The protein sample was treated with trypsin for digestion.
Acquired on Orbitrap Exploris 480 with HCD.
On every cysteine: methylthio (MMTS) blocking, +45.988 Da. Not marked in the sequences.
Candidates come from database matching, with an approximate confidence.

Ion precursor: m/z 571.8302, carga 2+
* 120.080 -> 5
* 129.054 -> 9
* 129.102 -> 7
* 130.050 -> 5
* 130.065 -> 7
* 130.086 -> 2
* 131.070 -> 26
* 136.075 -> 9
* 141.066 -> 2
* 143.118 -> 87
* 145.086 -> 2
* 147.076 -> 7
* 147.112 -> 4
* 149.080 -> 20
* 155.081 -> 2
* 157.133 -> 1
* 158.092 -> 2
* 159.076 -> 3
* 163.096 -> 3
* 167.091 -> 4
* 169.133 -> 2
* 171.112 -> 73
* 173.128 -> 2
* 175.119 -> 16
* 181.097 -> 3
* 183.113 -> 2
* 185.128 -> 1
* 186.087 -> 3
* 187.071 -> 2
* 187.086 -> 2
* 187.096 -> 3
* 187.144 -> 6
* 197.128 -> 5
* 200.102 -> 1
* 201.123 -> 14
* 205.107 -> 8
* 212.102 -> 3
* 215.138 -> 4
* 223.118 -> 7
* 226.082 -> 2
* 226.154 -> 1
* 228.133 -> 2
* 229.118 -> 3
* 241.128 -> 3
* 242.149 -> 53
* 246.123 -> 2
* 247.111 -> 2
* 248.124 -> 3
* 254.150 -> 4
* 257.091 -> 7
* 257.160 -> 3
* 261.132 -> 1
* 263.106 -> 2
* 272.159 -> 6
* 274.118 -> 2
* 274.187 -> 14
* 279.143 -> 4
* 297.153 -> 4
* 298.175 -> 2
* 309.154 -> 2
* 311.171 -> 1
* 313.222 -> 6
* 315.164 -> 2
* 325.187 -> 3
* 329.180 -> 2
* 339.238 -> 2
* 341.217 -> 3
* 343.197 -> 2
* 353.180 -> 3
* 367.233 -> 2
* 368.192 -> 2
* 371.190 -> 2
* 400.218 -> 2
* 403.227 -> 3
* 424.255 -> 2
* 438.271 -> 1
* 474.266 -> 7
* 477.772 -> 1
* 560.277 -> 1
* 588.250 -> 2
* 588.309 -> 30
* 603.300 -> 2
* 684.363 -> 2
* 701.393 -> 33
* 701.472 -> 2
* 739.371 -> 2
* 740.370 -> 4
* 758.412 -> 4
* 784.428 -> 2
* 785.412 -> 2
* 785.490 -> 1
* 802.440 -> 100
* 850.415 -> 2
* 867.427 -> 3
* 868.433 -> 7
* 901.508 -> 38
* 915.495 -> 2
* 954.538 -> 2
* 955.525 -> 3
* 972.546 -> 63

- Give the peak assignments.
  175.119  y1 +R
274.187  y2 +V
403.227  y3 +E
474.266  y4 +A
588.309  y5 +N
701.393  y6 +L
802.440  y7 +T
901.508  y8 +V
972.546  y9 +A
171.112  b2 +AV
242.149  b3 +A
341.217  b4 +V
158.092  y1-NH3
257.160  y2-NH3
684.363  y6-NH3
784.428  y7-H2O
785.412  y7-NH3
954.538  y9-H2O
955.525  y9-NH3
477.772  y9-H2O²⁺
424.255  b5-H2O
143.118  a2
313.222  a4
173.128  int(VT-CO)
183.113  int(VT-H2O)
186.087  int(NA)
187.144  int(TL-CO)
197.128  int(TL-H2O)
201.123  int(VT)
215.138  int(TL)
228.133  int(LN)
229.118  int(EV)
254.150  int(AVT-H2O)
272.159  int(AVT)
311.171  int(TLN-H2O)
329.180  int(TLN)
400.218  int(TLNA)

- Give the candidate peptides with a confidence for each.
  * AVAVTLNAEVR (confident)

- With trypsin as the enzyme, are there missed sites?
  Missed sites: 0.

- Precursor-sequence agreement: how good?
  Calculated m/z: 571.8300; error: +0.3 ppm.